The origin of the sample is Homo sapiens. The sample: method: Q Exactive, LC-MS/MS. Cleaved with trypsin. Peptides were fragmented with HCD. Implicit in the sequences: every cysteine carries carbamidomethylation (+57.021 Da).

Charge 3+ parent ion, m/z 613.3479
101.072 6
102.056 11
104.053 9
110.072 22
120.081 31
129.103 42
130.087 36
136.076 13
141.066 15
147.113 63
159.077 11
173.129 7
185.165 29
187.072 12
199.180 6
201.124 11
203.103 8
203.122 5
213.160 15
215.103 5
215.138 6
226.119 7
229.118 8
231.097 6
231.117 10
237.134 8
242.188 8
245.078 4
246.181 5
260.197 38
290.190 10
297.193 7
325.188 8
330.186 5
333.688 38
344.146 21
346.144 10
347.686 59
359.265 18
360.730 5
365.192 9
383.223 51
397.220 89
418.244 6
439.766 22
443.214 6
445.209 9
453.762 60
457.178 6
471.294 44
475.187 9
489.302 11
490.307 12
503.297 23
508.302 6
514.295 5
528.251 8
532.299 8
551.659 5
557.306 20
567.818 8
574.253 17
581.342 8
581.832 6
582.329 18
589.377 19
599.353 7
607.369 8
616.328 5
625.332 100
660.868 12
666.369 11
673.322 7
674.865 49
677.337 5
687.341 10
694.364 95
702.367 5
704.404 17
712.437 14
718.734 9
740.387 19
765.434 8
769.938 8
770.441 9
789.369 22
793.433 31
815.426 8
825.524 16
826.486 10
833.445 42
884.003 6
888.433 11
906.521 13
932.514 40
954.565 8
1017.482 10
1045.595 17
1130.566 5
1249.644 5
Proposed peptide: ADLTRHVLVEDVMVLK, probability 99%
PTMs: none | Cleavages seen: 14 of 15 | Protein match: Nesprin-2 (SYNE2, Q8WXH0) | Residues: 5873-5888 | Taxon: Homo sapiens | Neutral mass: 1837.022 Da
Identified fragments:
y1+	147.113
y2+	260.197
y3+	359.265
y4+	490.307
y5+	589.377
y6+	704.404
y7+	833.445
y8+	932.514
y9+	1045.595
y13++	769.938
y14++	826.486
y15++	884.003
b2+	187.072
b5+	557.306
b6+	694.364
b6++	347.686
b7+	793.433
b7++	397.220
b8+	906.521
b8++	453.762
b9++	503.297
b10++	567.818
b11++	625.332
b12++	674.865
b13++	740.387
y1-H2O+	129.103
y1-NH3+	130.087
y2-H2O+	242.188
y9-H2O++	514.295
b6-NH3+	677.337
b11-H2O++	616.328
a2+	159.077
a6+	666.369
a7+	765.434
VL-CO internal	185.165
DL-CO internal	201.124
VM-CO internal	203.122
VL internal	213.160
DV internal	215.103
LT internal	215.138
DL internal	229.118
VM internal	231.117
HV internal	237.134
ED internal	245.078
VMV internal	330.186
VED internal	344.146
DVM internal	346.144
VEDV internal	443.214
DVMV internal	445.209
EDVM internal	475.187
LTRH internal	508.302
E immonium	102.056
M immonium	104.053
H immonium	110.072
y13++ iso1	770.441